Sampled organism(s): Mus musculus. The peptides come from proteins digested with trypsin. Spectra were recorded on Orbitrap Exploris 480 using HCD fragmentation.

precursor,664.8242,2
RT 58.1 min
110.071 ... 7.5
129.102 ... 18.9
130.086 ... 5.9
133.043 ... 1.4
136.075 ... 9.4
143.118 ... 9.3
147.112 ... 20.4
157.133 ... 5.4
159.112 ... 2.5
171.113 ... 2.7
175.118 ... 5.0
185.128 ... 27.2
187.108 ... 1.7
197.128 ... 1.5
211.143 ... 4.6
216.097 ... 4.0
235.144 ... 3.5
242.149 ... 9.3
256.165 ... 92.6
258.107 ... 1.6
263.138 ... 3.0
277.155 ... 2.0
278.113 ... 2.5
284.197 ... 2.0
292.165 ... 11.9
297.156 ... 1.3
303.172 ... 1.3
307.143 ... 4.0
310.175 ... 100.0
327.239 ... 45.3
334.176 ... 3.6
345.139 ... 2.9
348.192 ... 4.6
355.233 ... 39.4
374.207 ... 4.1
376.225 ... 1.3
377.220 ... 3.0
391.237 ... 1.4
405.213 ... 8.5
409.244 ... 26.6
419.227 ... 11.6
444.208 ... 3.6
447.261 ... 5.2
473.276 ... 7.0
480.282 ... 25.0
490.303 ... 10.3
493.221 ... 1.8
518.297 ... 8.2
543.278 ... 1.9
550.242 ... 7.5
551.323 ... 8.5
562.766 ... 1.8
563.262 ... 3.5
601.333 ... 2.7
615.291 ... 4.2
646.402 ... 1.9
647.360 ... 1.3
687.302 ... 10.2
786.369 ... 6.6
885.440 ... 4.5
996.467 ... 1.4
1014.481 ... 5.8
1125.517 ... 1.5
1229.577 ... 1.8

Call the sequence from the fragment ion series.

The precursor at m/z 664.8242, charge 2+, has a neutral mass of 1327.634 Da.

y series | from C-terminus | start H2O + H+ (19.018):
y1 147.112: +128.094 = K
y2 307.143: +160.031 = C(+57.02)
y3 493.221: +186.078 = W
y4 550.242: +57.021 = G
y5 687.302: +137.060 = H
y6 786.369: +99.067 = V
y7 885.440: +99.071 = V
y8 1014.481: +129.041 = E
y10 1229.577: +215.096 = maybe N + T, or Q + S; order not shown
How far from the last y ion to MH+? 99.06 = V

We read the b series from the N-terminus, starting from a proton (1.007):
b2 187.108: +186.101 = maybe S + V; order not shown
b4 444.208: +257.100 = maybe A + W, or C(+57.02) + P, or E + Q; order not shown
b5 543.278: +99.070 = V

Between the cleavages of b 187.108 and y 1229.577, by the precursor mass: 87.04 = S
Between the cleavages of b 187.108 and y 1014.481, by the precursor mass: 128.06 = Q

The peptide comes out as VSQEVVHGWC(+57.02)K, calculated mass 1327.634 Da.

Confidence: confident, 99%
Assigned peaks: immonium H 110.071 | y1-H2O 129.102 | y1-NH3 130.086 | immonium C(cam) 133.043 | y1 147.112 | a2 159.112 | b2 187.108 | b3-H2O 297.156 | y2 307.143 | b4 444.208 | y3 493.221 | b5 543.278 | y4 550.242 | y9-H2O²⁺ 562.766 | y9-NH3²⁺ 563.262 | y10²⁺ 615.291 | y5 687.302 | y6 786.369 | y7 885.440 | y8-H2O 996.467 | y8 1014.481 | y9-NH3 1125.517 | y10 1229.577